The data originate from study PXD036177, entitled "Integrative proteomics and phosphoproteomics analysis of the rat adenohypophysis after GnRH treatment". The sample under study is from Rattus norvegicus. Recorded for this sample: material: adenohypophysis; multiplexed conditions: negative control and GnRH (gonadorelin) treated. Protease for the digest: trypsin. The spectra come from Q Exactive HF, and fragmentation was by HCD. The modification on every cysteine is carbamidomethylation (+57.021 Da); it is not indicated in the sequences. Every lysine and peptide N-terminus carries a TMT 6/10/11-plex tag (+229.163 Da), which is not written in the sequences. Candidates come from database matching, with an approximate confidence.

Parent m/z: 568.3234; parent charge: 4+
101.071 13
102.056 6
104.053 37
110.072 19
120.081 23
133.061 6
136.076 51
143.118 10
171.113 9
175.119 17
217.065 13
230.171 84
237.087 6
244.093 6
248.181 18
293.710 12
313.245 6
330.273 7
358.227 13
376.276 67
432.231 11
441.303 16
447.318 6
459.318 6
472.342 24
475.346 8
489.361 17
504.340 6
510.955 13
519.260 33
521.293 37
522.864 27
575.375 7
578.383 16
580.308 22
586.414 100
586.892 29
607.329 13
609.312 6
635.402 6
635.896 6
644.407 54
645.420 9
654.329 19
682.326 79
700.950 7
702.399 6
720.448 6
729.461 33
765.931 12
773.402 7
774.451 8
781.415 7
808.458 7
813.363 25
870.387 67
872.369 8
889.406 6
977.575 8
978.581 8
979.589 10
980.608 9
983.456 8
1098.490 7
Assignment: SDSYMGLDQTKPLK (0.99)
Modifications: only the fixed ones; Formula: C92[13C]12H171N20[15N]3O30S; Share of listed intensity explained: 69%; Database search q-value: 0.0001; Taxon: Rattus norvegicus; Residues whose order the peaks leave open: S1-D2
Peak labels:
376.276 → y1+
489.361 → y2+
586.414 → y3+
293.710 → y3++
472.342 → y4++
522.864 → y5++
586.892 → y6++
644.407 → y7++
700.950 → y8++
729.461 → y9++
432.231 → b2+
519.260 → b3+
682.326 → b4+
813.363 → b5+
870.387 → b6+
1098.490 → b8+
578.383 → y6-NH3++
635.402 → y7-H2O++
635.896 → y7-NH3++
720.448 → y9-H2O++
654.329 → a4+
143.118 → int GL-CO
171.113 → int GL
244.093 → int DQ
702.399 → int DQTK
101.071 → Q immonium
104.053 → M immonium
136.076 → Y immonium
230.171 → whole tag